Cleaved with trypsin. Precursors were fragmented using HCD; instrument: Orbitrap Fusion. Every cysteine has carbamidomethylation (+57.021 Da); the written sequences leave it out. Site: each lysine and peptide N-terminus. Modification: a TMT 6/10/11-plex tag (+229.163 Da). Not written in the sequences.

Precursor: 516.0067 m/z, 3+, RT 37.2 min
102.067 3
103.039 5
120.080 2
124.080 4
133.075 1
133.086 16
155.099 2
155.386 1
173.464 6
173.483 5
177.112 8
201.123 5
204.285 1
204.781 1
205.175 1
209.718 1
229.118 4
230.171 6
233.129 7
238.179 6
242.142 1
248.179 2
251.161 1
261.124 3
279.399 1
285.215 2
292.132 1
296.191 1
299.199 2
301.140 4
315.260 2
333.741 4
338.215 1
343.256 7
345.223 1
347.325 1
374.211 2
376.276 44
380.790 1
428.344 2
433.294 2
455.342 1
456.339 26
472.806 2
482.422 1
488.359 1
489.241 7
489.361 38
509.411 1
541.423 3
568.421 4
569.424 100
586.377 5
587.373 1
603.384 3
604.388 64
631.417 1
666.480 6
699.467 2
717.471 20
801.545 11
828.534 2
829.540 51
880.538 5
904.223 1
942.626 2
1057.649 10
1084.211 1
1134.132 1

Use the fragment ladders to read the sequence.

Precursor (3+) at m/z 516.0067: neutral mass 1544.998 Da.

Starting from water plus a proton (19.018), the y series reads from the C-terminus:
y1 376.276: +357.258 = K(+229.16)
y2 489.361: +113.085 = L/I
y3 604.388: +115.027 = D
y4 717.471: +113.083 = L/I
y5 880.538: +163.067 = Y
The last y ion falls 665.47 short of MH+, which corresponds to an unassigned stretch

The b series is read from the N-terminus and starts from a proton (1.007):
b1 343.256: +342.249 = L/I with the terminal +229.16
b2 456.339: +113.083 = L/I
b3 569.424: +113.085 = L/I
b4 666.480: +97.056 = P
b5 829.540: +163.060 = Y
b6 942.626: +113.086 = L/I
b7 1057.649: +115.023 = D
Taking water and the last b ion from MH+ leaves 470.35 = a gap consistent with K(+229.16) + L/I

Match = LILPYLDLK, mass (calc.) = 1544.995 Da. The steps do not tell L from I, so the letters chosen there are not shown by the ladders.

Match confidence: 99%
Peak assignments: 376.276 -> y1+ +K | 489.361 -> y2+ +L | 604.388 -> y3+ +D | 717.471 -> y4+ +L | 880.538 -> y5+ +Y | 343.256 -> b1+ +L | 456.339 -> b2+ +I | 569.424 -> b3+ +L | 666.480 -> b4+ +P | 829.540 -> b5+ +Y | 942.626 -> b6+ +L | 1057.649 -> b7+ +D | 586.377 -> y3-H2O+ | 699.467 -> y4-H2O+ | 315.260 -> a1+ | 428.344 -> a2+ | 541.423 -> a3+ | 801.545 -> a5+ | 201.123 -> int(LD-CO) | 229.118 -> int(LD) | 233.129 -> int(PY-CO) | 261.124 -> int(PY) | 374.211 -> int(LPY) | 230.171 -> tag ion